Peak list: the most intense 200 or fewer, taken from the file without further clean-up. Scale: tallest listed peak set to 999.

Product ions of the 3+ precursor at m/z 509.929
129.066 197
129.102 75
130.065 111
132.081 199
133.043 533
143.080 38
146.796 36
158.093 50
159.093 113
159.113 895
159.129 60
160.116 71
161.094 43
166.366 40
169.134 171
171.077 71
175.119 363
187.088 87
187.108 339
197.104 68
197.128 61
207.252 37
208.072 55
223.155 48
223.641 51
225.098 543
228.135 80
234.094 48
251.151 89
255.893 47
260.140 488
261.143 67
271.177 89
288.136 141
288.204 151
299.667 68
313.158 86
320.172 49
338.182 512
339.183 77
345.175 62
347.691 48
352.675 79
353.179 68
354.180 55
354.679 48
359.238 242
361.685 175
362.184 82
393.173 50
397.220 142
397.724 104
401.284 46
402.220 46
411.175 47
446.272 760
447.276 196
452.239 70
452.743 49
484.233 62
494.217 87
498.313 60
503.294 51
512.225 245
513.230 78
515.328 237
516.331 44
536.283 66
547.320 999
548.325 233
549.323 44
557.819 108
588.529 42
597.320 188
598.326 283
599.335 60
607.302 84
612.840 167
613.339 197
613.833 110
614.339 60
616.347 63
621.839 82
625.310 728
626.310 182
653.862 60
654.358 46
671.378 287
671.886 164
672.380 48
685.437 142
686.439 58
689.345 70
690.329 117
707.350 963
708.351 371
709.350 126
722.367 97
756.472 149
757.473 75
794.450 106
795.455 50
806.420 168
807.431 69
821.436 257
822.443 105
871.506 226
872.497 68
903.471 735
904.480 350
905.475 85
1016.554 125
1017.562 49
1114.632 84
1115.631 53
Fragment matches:
547.320: y5
707.350: y6
446.272: y4
903.471: y8
625.310: b5
225.098: SH internal
133.043: imm C(cam)
338.182: SHL internal
260.140: a2
708.351: y6+i
175.119: y1
904.480: y8+i
821.436: b7
512.225: b4
359.238: y3
548.325: y5+i
447.276: y4+i
626.310: b5+i
361.685: b6^2
169.134: PV-28 internal
806.420: y7
288.204: y2
288.136: b2
709.350: y6+2i
1016.554: y9
690.329: y6-17
159.093: imm W
822.443: b7+i
722.367: b6
271.177: y2-17
251.151: HL internal
494.217: b4-18
313.158: b5^2
607.302: b5-18
362.184: b6^2+i
352.675: b6-18^2
513.230: b4+i
339.183: SHL internal+i
452.239: y8^2
689.345: y6-18
807.431: y7+i
353.179: b6-18^2+i
197.104: SH-28 internal
261.143: a2+i
345.175: y6-18^2
484.233: a4
197.128: PV internal
223.641: y4^2
158.093: y1-17
1017.562: y9+i
320.172: SHL-18 internal
452.743: y8^2+i
223.155: HL-28 internal
411.175: WSH internal
Rank 1: TWSHLPVC[+57.0215]TSALR
ID confidence: high
Not ruled out: none found
Modifications: carbamidomethylation on C8; Molecular formula: C67H106N20O19S; Intensity explained: 64%; Bond coverage: 10 of 12; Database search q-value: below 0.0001; Precursor neutral mass: 1526.765 Da; Residues whose order the peaks leave open: T1-W2, S3-H4
Probable second peptide in the scan: SVVQDKDAGLNLLR [z=3] - b2 187.108, y3 401.284, y4 515.328, y6 685.437, y7 756.472

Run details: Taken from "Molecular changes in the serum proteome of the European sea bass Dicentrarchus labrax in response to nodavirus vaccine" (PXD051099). organism=Dicentrarchus labrax. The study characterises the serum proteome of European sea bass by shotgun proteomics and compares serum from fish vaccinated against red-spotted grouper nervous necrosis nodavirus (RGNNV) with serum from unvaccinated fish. Digest: trypsin. Source instrument: Orbitrap Exploris 480.